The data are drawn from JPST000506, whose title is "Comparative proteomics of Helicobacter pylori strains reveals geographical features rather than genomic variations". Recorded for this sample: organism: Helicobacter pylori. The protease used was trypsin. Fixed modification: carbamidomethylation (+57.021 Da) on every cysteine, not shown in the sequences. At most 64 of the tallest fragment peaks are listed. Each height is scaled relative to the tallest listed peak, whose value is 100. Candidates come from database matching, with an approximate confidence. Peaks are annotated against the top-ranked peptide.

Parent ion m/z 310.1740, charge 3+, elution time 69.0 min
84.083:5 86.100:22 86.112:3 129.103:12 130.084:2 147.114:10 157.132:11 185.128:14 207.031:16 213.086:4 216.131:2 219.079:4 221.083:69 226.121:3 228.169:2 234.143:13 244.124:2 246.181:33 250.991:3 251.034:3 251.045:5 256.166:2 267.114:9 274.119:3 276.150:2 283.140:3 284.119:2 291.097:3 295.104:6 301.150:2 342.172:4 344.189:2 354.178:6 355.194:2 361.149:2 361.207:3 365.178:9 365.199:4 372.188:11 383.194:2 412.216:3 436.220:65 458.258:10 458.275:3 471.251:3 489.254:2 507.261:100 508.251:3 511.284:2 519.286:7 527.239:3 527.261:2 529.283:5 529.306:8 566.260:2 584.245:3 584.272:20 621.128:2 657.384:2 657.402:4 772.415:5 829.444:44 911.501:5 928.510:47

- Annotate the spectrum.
  129.103 = a2; 130.084 = y1-17; 147.114 = y1; 228.169 = y2-18; 246.181 = y2; 276.150 = b6-17^2; 301.150 = int. GDK; 342.172 = b7^2; 361.207 = y3; 372.188 = int. GDKA; 383.194 = b4-17; 412.216 = int. DKAP; 458.258 = y4; 471.251 = b5; 511.284 = y5-18; 529.306 = y5; 657.402 = y6; 772.415 = y7; 829.444 = y8; 928.510 = prec

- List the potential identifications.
  VGDKAPDVK (confident)

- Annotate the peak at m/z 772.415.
  Assignment for m/z 772.415: y7, i.e. the last 7 residues (DKAPDVK), charge 1+.

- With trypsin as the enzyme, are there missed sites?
  Yes: after K4 (1 in all).

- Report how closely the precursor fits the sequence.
  The theoretical value, m/z 310.1748, yields a relative error of -2.6 ppm.

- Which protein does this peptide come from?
  Thiol peroxidase (tpx, O25151, Helicobacter pylori), residues 20 to 28.